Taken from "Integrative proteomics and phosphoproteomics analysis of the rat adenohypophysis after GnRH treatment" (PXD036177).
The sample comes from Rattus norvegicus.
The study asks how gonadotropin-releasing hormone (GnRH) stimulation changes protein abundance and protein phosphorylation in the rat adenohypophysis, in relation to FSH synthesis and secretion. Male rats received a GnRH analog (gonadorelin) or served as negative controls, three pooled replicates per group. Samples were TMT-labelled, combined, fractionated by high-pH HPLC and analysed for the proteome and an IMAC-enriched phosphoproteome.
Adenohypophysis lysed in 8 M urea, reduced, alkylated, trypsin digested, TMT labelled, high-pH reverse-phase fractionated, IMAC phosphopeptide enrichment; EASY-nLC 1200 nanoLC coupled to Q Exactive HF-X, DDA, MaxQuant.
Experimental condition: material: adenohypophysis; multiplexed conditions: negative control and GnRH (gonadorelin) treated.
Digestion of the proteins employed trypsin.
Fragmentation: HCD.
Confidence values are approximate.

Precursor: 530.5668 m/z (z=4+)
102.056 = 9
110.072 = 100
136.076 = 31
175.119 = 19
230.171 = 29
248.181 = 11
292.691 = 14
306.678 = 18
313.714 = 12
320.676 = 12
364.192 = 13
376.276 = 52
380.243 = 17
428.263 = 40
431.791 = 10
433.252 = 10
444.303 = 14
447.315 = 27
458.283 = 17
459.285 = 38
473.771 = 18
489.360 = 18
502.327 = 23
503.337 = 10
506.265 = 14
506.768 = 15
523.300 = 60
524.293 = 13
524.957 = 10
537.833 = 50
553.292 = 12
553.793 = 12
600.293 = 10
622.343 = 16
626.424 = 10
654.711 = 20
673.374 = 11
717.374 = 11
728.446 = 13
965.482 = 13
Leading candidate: [TMT6plex]-LDK[TMT6plex]DDPDK[TMT6plex]EK[TMT6plex] (strong)
Theoretical neutral mass: 2118.2344 Da
Precursor error: +1.8 ppm
Matched intensity: 27%
Cleavages seen: 4 of 9
Species: Rattus norvegicus
Measured neutral mass: 2118.238 Da
Order taken from the database: L1-D2, K3-D5, P6-D7, K8-E9
Peaks accounted for: [(102.06, "imm. E"), (230.17, "cleaved tag"), (376.28, "y1"), (431.79, "y3^2+"), (458.28, "b2"), (523.30, "b5^2+"), (537.83, "y5^2+")]